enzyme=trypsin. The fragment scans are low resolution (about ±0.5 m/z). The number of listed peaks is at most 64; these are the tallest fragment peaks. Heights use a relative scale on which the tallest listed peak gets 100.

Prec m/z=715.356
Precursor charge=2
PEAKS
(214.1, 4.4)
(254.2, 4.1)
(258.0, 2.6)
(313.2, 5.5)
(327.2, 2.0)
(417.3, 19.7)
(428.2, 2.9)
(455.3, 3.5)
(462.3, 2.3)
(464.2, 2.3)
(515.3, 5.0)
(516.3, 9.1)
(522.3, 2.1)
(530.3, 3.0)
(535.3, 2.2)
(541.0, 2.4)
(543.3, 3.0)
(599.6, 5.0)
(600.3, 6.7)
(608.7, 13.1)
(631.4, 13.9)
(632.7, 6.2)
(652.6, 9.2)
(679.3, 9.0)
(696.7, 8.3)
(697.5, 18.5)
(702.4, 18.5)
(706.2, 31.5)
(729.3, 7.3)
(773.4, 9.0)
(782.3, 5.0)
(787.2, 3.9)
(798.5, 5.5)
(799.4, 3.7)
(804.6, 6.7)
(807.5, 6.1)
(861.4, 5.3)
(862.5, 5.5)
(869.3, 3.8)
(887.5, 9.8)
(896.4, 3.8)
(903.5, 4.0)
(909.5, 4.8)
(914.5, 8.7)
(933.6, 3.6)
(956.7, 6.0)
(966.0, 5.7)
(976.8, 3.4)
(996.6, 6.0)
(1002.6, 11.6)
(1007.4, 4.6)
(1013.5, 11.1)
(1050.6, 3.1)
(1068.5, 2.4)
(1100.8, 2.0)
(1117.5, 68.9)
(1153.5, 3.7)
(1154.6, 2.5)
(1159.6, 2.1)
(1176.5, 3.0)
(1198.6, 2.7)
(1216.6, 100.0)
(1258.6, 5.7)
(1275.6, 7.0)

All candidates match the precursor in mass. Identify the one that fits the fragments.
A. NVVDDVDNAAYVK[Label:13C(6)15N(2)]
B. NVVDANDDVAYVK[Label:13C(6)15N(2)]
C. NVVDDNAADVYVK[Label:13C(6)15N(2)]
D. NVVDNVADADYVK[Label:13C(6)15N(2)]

C

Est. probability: 0.99
Peaks accounted for: 214.1: b2, 254.2: y2, 313.2: b3, 417.3: y3, 428.2: b4, 515.3: a5, 516.3: y4, 543.3: b5, 608.7: y11++, 631.4: y5, 702.4: y6, 706.2: prec-H2O++, 773.4: y7, 782.3: b8-NH3, 799.4: b8, 887.5: y8, 896.4: b9-H2O, 914.5: b9, 1002.6: y9, 1013.5: b10, 1117.5: y10, 1159.6: b11-NH3, 1176.5: b11, 1198.6: y11-H2O, 1216.6: y11, 1258.6: b12-NH3, 1275.6: b12